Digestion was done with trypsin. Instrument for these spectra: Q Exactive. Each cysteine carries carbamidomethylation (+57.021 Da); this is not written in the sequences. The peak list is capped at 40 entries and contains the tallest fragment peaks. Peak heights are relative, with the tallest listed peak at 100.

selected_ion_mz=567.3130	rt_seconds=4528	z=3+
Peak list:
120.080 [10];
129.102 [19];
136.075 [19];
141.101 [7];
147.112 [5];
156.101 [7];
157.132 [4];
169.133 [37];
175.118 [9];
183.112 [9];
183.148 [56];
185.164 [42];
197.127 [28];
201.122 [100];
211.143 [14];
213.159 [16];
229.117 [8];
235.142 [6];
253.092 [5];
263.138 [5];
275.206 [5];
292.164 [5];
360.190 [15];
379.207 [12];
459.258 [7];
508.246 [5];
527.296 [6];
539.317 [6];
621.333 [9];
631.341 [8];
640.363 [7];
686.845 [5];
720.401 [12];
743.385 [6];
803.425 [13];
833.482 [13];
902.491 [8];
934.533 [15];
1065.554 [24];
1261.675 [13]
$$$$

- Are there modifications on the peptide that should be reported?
  No, there is none to report.

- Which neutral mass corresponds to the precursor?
  1698.917 Da; that is (m/z − 1.00728) times 3.

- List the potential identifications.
  DLPIPVYVYTTYKK [very high, 99%]

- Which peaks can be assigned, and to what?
  147.112 is y1, 275.206 is y2, 539.317 is y4, 640.363 is y5, 803.425 is y6, 902.491 is y7, 1065.554 is y8, 1261.675 is y10, 631.341 is y10 2+, 229.117 is b2, 129.102 is y1-H2O, 201.122 is a2, 360.190 is PVY internal, 459.258 is PVYV internal, 136.075 is imm Y
Likely co-fragmented peptide: VLLADDHTLVLEGFR/3 at m/z 566.64, with 175.118 is y1, 213.159 is b2, 379.207 is y3, 508.246 is y4, 621.333 is y5, 720.401 is y6, 833.482 is y7, 934.533 is y8